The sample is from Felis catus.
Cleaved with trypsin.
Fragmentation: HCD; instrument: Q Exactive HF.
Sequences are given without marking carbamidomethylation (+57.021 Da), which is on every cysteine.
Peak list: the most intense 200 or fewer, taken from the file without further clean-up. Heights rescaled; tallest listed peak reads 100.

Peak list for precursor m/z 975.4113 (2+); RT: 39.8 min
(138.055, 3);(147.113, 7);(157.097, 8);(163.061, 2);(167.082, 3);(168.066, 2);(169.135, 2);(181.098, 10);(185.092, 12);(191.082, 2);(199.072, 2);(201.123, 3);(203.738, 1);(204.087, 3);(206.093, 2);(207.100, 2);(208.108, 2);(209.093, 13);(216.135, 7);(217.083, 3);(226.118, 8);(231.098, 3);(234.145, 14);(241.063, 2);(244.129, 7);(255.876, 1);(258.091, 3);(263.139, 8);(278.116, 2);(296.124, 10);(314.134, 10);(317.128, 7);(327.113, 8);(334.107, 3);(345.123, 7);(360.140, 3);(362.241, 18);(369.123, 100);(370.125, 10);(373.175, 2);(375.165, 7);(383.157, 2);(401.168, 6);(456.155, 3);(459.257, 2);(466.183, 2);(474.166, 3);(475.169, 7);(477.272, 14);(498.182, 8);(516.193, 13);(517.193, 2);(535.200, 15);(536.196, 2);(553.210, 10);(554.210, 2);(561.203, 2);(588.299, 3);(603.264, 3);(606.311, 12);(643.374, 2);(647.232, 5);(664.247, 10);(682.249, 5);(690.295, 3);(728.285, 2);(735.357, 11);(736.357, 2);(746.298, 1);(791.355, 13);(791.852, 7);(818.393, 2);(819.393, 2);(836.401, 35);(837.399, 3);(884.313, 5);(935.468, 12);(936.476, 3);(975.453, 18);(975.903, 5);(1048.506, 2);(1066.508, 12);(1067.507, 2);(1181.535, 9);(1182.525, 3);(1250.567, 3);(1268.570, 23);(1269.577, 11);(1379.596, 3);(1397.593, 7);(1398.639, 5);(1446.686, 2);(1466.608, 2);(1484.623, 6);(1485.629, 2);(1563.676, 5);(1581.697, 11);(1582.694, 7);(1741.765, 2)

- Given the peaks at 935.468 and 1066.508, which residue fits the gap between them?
  The gap comes to 131.040. The residue that fits is methionine (M), residue mass 131.040.

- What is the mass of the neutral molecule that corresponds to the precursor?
  Computed: 1948.808 Da. Method: (m/z − 1.00728) × 2.

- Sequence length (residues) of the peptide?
  17 residues.

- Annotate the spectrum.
  y1 +K	147.11
y2 +S	234.15
y3 +K	362.24
y4 +D	477.27
y5 +E	606.31
y6 +E	735.36
y7 +T	836.40
y8 +V	935.47
y9 +M	1066.51
y10 +D	1181.54
y11 +S	1268.57
y14 +PSE	1581.70
y14^2+	791.36
b2 +[Gln->pyro-Glu]-QP	209.09
b3 +C	369.12
b4 +P	466.18
b5 +S	553.21
b6 +E	682.25
b8 +SD	884.31
y2-H2O	216.14
y4-H2O	459.26
y5-H2O	588.30
y7-H2O	818.39
y9-H2O	1048.51
y11-H2O	1250.57
y12-H2O	1379.60
y12-H2O^2+	690.30
y14-H2O	1563.68
b2-H2O	191.08
b5-H2O	535.20
b6-H2O	664.25
a2	181.10
int. PS-CO	157.10
int. PS-H2O	167.08
int. PS	185.09
int. SE-H2O	199.07
int. VT	201.12
int. SE	217.08
int. TE	231.10
int. DK	244.13
int. PC	258.09
int. PSE-H2O	296.12
int. PSE	314.13
int. CPS-H2O	327.11
int. SDM	334.11
int. CPS	345.12
int. TEE	360.14
int. EDK	373.18
int. PSES	401.17
int. CPSE	474.17
int. TEED	475.17
int. PSESD	516.19
int. PSESDM	647.23
b3 13C	370.13
int. PSESD 13C	517.19
b5 13C	554.21
y6 13C	736.36
y14^2+ 13C	791.85
y7-H2O 13C	819.39
y7 13C	837.40
y8 13C	936.48
y9 13C	1067.51
y11 13C	1269.58
y14 13C	1582.69

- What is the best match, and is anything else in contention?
  [Gln->pyro-Glu]-QPCPSESDMVTEEDKSK - very high

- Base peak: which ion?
  The signal at m/z 369.123 corresponds to b3, namely the first 3 residues (QPC), charge 1+.

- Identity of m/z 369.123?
  That's b3 at m/z 369.123, in other words the first 3 residues (QPC), charge 1+.

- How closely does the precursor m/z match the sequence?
  The computed m/z is 975.4088; the error is therefore +2.6 ppm.